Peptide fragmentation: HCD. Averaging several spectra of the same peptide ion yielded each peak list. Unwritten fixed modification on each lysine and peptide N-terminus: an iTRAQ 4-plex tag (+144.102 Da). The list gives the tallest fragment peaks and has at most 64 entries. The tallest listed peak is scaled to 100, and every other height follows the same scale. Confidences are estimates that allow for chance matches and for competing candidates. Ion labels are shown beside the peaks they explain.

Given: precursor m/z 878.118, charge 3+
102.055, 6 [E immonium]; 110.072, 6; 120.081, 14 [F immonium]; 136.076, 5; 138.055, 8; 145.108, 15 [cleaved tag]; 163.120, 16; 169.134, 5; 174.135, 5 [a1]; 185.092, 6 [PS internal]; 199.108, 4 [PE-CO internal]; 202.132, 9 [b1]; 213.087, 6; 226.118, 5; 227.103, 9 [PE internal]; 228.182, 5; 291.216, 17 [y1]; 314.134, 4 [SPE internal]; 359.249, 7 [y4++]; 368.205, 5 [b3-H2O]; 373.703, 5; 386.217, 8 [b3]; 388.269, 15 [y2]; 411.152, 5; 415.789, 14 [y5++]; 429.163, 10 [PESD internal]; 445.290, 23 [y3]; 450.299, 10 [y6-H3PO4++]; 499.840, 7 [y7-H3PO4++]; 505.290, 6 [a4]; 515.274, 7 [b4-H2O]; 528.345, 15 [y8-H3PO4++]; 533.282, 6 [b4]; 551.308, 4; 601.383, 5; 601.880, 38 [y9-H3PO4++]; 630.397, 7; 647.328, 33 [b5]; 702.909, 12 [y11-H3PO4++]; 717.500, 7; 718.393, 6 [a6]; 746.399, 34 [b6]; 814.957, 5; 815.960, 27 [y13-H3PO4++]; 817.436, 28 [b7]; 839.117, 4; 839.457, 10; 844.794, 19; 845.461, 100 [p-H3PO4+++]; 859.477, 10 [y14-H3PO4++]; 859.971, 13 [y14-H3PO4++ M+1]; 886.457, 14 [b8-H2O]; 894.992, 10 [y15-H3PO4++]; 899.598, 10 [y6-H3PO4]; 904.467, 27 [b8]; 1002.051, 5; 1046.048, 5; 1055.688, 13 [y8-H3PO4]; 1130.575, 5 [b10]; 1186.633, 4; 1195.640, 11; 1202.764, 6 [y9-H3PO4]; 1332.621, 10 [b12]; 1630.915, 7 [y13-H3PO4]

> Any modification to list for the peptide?
Yes, modified as follows: phosphorylation on S16.

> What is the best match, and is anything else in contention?
GPSFNVASPESDFGVS[Phospho]LKGPK
Confidence: 0.99
Close rivals: nothing close